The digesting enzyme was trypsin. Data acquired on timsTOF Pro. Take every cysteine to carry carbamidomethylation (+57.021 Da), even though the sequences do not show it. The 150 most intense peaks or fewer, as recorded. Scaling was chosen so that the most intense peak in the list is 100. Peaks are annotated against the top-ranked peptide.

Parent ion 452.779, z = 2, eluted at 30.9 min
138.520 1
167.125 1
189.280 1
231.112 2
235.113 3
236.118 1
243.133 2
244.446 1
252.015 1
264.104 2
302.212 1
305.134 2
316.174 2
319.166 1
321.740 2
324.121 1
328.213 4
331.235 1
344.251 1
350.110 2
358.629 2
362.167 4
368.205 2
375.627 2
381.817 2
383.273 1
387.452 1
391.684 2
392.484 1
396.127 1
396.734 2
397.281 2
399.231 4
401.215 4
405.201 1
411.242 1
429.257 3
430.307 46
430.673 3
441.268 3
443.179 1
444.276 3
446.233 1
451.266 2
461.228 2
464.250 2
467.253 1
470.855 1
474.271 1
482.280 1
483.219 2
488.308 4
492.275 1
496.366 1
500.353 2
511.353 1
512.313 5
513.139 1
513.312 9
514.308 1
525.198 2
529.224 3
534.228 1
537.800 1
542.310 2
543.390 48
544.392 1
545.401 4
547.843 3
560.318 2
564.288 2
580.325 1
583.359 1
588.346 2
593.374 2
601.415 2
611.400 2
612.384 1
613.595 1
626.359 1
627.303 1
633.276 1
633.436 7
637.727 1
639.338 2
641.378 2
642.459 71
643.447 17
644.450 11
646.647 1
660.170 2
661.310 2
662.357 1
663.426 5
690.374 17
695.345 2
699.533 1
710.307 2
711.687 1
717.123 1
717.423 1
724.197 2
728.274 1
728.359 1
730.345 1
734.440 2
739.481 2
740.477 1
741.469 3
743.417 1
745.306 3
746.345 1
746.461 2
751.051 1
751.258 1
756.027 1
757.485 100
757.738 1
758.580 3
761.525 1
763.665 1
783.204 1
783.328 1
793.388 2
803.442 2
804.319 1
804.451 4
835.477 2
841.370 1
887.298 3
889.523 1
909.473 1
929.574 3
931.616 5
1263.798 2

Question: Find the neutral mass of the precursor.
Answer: With 1.00728 as the proton mass, (m/z − 1.00728) × 2 = 903.543 Da.

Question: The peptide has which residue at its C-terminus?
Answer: Lysine [K].

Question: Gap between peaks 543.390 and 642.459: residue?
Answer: Peak-to-peak difference 99.069; matches valine (V), residue mass 99.068.

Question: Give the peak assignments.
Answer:
757.485  y7
642.459  y6
543.390  y5
430.307  y4
362.167  b3
444.276  precursor-NH3^2
235.113  a2
588.346  b5
397.281  int. VILA
739.481  y7-H2O
641.378  b6-H2O
544.392  y5 13C
236.118  a2 13C

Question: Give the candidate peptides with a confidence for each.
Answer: FDVILAVK
Probability correct: 99%
Could also be: none

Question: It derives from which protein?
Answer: Uncharacterized protein (L916_11888, W2IRH4), residues 332 to 339; it is shared, with other genes numbering 4.

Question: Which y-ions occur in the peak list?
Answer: y4, y5, y6 and y7.

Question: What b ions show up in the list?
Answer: b3 and b5.